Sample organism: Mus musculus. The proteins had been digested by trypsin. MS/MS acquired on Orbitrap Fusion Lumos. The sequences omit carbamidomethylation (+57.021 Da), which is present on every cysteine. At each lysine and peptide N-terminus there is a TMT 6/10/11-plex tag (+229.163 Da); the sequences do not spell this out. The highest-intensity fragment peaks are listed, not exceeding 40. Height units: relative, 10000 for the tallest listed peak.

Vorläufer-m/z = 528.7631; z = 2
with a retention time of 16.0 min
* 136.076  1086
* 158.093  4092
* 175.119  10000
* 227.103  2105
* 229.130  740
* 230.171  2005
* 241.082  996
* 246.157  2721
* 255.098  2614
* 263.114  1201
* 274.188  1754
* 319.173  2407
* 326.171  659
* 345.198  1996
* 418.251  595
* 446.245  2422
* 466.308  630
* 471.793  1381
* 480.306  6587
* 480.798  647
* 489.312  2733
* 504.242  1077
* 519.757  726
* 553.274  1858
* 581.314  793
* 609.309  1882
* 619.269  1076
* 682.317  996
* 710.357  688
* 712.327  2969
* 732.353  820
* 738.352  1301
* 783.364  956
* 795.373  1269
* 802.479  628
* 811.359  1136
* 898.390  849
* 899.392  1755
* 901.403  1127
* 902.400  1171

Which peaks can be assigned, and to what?
175.119 (y1), 319.173 (y3), 712.327 (y6), 345.198 (b1), 446.245 (b2), 609.309 (b3), 738.352 (b4), 795.373 (b5), 158.093 (y1-NH3), 418.251 (a2), 581.314 (a3), 710.357 (a4), 519.757 (parent-H2O(2+)), 136.076 (Y immonium), 230.171 (intact tag)

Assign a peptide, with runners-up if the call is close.
DTYEGSR (prob. 98%)